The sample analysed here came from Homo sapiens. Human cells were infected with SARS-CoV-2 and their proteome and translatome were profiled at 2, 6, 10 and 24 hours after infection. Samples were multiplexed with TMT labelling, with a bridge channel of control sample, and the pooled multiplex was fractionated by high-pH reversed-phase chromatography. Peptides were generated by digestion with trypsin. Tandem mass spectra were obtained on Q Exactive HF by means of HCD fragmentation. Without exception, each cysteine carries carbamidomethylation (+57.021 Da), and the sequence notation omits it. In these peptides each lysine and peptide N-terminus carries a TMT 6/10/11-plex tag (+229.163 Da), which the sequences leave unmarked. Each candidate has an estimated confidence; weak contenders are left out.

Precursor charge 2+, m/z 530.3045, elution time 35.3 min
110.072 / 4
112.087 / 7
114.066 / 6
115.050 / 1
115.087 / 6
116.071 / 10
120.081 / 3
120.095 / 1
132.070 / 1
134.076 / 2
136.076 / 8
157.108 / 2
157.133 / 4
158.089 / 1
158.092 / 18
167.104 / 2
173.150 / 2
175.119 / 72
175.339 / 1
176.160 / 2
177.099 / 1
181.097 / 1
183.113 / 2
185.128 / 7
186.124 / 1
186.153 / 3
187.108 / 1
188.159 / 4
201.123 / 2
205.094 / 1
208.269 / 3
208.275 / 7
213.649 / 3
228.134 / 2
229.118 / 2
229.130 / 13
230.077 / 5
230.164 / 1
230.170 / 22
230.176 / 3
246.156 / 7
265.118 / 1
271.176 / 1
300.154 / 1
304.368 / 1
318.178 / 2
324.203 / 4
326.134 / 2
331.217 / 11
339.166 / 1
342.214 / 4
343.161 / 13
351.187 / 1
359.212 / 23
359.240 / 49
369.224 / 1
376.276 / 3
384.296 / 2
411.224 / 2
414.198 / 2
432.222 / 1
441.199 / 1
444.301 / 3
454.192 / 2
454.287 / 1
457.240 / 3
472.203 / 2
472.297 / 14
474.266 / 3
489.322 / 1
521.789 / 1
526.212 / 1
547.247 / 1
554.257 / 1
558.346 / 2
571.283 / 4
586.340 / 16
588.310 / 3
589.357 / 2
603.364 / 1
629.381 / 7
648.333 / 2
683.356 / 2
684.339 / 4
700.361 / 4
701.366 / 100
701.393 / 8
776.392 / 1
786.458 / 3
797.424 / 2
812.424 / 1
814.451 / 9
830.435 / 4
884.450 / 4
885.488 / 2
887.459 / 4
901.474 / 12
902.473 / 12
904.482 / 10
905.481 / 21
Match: ELNDLAR
Posterior probability: 0.99
Molecular formula: C42[13C]4H79N12[15N]O15; Monoisotopic mass: 1058.5923 Da; Precursor mass error: +2.0 ppm; Share of listed intensity explained: 69%; Backbone bonds with an ion: 6 of 6; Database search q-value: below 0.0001; Source protein: Ubiquitin-conjugating enzyme E2 D2 (UBE2D2, P62837); Position in protein: 9-15; Protein's organism: Homo sapiens; Neutral mass: 1058.594 Da
Annotated peaks: 175.12 -> y1, 246.16 -> y2, 359.24 -> y3, 474.27 -> y4, 588.31 -> y5, 701.39 -> y6, 359.21 -> b1, 472.30 -> b2, 586.34 -> b3, 701.37 -> b4, 814.45 -> b5, 885.49 -> b6, 157.11 -> y1-18, 158.09 -> y1-17, 229.13 -> y2-17, 342.21 -> y3-17, 457.24 -> y4-17, 571.28 -> y5-17, 454.29 -> b2-18, 683.36 -> b4-18, 684.34 -> b4-17, 797.42 -> b5-17, 331.22 -> a1, 444.30 -> a2, 558.35 -> a3, 786.46 -> a5, 521.79 -> precursor-17^2, 157.13 -> internal-LA-28, 185.13 -> internal-LA, 201.12 -> internal-DL-28, 228.13 -> internal-LN, 229.12 -> internal-DL, 230.08 -> internal-ND, 300.15 -> internal-DLA, 343.16 -> internal-LND, 414.20 -> internal-NDLA, 112.09 -> imm(R-17), 230.17 -> tag ion